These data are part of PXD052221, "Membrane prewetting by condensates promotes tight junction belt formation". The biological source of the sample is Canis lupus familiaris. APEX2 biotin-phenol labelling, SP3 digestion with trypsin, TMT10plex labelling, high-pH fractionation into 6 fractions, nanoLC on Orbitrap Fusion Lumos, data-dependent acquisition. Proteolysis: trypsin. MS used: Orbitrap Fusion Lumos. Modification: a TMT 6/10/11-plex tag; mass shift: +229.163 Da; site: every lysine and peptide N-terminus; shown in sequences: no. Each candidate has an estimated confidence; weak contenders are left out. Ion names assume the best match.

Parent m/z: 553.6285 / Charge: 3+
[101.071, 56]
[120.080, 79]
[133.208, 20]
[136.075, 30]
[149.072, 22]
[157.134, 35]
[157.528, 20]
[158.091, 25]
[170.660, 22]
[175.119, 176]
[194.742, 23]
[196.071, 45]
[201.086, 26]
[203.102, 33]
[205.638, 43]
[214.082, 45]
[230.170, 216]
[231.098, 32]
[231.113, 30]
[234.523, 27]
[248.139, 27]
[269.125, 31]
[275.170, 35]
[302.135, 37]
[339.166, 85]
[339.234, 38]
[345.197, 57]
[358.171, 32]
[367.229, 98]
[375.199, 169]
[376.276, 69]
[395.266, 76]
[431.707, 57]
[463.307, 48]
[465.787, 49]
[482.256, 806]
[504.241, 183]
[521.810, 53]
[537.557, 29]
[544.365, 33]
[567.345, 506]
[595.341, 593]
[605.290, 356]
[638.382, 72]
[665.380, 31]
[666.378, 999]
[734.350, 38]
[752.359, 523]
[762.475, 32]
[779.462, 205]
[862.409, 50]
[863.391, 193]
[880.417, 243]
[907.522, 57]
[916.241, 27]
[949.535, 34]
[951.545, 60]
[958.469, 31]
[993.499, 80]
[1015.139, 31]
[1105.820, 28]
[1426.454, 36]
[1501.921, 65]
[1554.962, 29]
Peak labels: 175.119 -> y1, 375.199 -> y3, 504.241 -> y4, 605.290 -> y5, 752.359 -> y6, 880.417 -> y7, 993.499 -> y8, 367.229 -> b1, 482.256 -> b2, 595.341 -> b3, 666.378 -> b4, 779.462 -> b5, 907.522 -> b6, 158.091 -> y1-NH3, 358.171 -> y3-NH3, 734.350 -> y6-H2O, 862.409 -> y7-H2O, 863.391 -> y7-NH3, 431.707 -> y7-H2O++, 339.234 -> a1, 567.345 -> a3, 638.382 -> a4, 201.086 -> int EA, 203.102 -> int TE-CO, 231.098 -> int TE, 302.135 -> int TEA, 101.071 -> imm(Q), 120.080 -> imm(F), 230.170 -> intact tag
Interpretation: HDIALQFTEAER - almost certain, 99%
Calculated mass: 1657.8627 Da | Mass error: +0.6 ppm | Cleavages seen: 10 of 11 | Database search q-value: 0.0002